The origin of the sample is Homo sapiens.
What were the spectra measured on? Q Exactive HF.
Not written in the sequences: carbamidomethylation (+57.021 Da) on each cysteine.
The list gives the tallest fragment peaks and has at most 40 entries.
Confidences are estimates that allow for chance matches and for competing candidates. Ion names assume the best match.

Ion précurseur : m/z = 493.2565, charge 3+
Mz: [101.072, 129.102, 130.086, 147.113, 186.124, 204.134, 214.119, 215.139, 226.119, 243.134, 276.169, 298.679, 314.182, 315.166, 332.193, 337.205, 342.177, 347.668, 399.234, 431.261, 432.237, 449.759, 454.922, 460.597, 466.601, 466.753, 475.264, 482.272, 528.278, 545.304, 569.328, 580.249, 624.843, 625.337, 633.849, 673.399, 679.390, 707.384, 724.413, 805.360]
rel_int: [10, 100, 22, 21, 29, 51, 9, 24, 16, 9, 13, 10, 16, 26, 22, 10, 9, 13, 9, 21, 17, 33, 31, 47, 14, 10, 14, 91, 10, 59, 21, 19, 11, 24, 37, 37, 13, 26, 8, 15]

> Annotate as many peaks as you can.
y1-H2O = 129.102; b4-H3PO4 = 482.272; y5 = 545.304; y2 = 204.134; p-H3PO4^3+ = 460.597; y6 = 673.399; y11-H3PO4^2+ = 633.849; y8^2+ = 449.759; y2-H2O = 186.124; y3-NH3 = 315.166; b6-H3PO4 = 707.384; a2 = 215.139; y3 = 332.193; y1-NH3 = 130.086; y1 = 147.113; y4 = 431.261; y10-H3PO4^2+ = 569.328; b4 = 580.249; internal PQ = 226.119; y3-H2O = 314.182; b6 = 805.360; b8-H3PO4^2+ = 475.264; Imm-Q = 101.072; y6^2+ = 337.205; y5-NH3 = 528.278; b3 = 399.234; internal NV = 214.119; b2 = 243.134; internal NVQ = 342.177

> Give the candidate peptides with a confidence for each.
LERT(+79.97)PQKNVQGK, probability 99%

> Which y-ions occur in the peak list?
y1, y2, y3, y4, y5, y6 and y8.

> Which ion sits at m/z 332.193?
The ion observed at m/z 332.193 is y3. It represents the last 3 residues (QGK), charge 1+.

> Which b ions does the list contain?
b2, b3, b4 and b6.